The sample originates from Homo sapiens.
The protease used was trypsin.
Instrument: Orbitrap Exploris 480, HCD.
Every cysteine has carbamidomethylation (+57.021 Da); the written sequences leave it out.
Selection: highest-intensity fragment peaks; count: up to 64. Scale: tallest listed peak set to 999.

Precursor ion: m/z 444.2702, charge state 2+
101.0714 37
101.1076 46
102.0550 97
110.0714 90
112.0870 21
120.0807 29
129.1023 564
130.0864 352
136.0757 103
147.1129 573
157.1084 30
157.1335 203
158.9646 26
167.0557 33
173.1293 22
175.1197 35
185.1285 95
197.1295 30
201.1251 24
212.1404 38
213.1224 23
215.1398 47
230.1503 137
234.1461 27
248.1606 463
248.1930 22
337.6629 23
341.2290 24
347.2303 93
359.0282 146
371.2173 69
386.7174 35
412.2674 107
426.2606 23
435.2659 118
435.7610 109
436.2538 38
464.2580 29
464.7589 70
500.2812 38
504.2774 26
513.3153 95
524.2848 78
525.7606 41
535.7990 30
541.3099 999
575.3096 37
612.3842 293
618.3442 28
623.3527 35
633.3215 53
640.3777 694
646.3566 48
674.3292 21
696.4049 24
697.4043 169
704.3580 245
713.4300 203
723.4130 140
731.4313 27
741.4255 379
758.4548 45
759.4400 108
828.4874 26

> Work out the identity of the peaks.
147.1129 is y1 | 248.1606 is y2 | 347.2303 is y3 | 618.3442 is y6 | 731.4313 is y7 | 341.2290 is b3 | 412.2674 is b4 | 541.3099 is b5 | 640.3777 is b6 | 741.4255 is b7 | 371.2173 is b7^2 | 129.1023 is y1-H2O | 130.0864 is y1-NH3 | 230.1503 is y2-H2O | 524.2848 is b5-NH3 | 623.3527 is b6-NH3 | 723.4130 is b7-H2O | 513.3153 is a5 | 612.3842 is a6 | 713.4300 is a7 | 435.2659 is precursor-H2O^2 | 435.7610 is precursor-NH3^2 | 157.1335 is internal-LA-CO | 173.1293 is internal-VT-CO | 185.1285 is internal-LA | 201.1251 is internal-VT | 101.1076 is K immonium | 102.0550 is E immonium | 112.0870 is R-NH3 immonium

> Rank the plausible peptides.
RLAAEVTK
Confidence: 99%
Other possibilities: none